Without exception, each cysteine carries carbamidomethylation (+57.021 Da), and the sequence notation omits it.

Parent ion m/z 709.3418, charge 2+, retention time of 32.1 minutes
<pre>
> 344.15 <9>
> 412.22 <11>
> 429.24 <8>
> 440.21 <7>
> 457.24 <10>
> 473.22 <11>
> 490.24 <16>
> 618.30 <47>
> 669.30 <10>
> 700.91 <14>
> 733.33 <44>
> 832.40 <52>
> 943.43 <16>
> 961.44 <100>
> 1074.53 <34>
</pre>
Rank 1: AGTNIEVDGAPW[+31.9898]R (confidence 0.85)
Modified residues: dioxidation on W12; Share of listed intensity explained: 89%; Bonds covered: 6 of 12; Measured neutral mass: 1416.669 Da
Peak identities:
* 344.15 = b4
* 440.21 = b5-17
* 457.24 = b5
* 473.22 = y3-17
* 490.24 = y3
* 618.30 = y5
* 733.33 = y6
* 832.40 = y7
* 943.43 = y8-18
* 961.44 = y8
* 1074.53 = y9

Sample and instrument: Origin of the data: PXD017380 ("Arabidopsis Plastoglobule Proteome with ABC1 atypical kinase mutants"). Sample source (organism): Arabidopsis thaliana. Sample conditions: strain: Col-0; time: 2.5 weeks growth; medium: soil, 16 hour photoperiod. Proteins were proteolysed with trypsin. Spectrometer: Q Exactive.